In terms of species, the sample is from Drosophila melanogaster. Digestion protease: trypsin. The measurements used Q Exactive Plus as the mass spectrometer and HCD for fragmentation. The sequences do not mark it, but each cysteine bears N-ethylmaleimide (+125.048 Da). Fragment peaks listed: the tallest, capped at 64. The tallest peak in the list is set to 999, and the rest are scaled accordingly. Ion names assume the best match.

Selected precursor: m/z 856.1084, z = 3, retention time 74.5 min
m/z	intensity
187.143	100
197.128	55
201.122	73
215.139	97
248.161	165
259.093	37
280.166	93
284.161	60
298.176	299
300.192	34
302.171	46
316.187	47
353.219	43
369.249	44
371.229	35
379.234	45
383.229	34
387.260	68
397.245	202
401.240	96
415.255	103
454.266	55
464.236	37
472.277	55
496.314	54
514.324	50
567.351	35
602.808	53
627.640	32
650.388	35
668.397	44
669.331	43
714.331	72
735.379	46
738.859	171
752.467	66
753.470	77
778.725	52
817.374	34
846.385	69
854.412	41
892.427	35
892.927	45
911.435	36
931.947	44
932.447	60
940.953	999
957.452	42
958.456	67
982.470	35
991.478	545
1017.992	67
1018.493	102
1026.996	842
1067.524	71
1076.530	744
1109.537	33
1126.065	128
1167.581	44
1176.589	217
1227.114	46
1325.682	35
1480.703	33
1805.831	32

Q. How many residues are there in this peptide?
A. Peptide length = 24 residues.

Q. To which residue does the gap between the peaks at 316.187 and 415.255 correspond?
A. The residue mass of valine (V) is 99.068, which matches the gap of 99.068.

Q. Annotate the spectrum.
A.
248.161: y(2)
464.236: y(4)
714.331: y(6)
1325.682: y(11)
892.427: y(16)++
940.953: y(17)++
991.478: y(18)++
1026.996: y(19)++
1076.530: y(20)++
1126.065: y(21)++
1176.589: y(22)++
1227.114: y(23)++
215.139: b(2)
316.187: b(3)
415.255: b(4)
514.324: b(5)
931.947: y(17)-H2O++
932.447: y(17)-NH3++
982.470: y(18)-H2O++
1017.992: y(19)-H2O++
1018.493: y(19)-NH3++
1067.524: y(20)-H2O++
1167.581: y(22)-H2O++
197.128: b(2)-H2O
298.176: b(3)-H2O
397.245: b(4)-H2O
496.314: b(5)-H2O
567.351: b(6)-H2O
668.397: b(7)-H2O
187.143: a(2)
387.260: a(4)
201.122: internal-TV
284.161: internal-TTV-H2O
300.192: internal-TVV
302.171: internal-TTV
371.229: internal-TVVA
401.240: internal-TTVV
892.927: y(16)++ 13C

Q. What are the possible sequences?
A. ITTVVATPGQGTDRVQEVSYTDTK (prob. 0.99)

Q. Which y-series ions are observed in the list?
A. y2, y4, y6, y11, y16, y17, y18, y19, y20, y21, y22 and y23.

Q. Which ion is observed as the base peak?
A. The m/z 940.953 peak is y(17)++, meaning the last 17 residues (PGQGTDRVQEVSYTDTK), charge 2+.

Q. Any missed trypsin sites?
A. The peptide has 1, after R14.

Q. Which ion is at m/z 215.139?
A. Assignment for m/z 215.139: b(2), i.e. the first 2 residues (IT), charge 1+.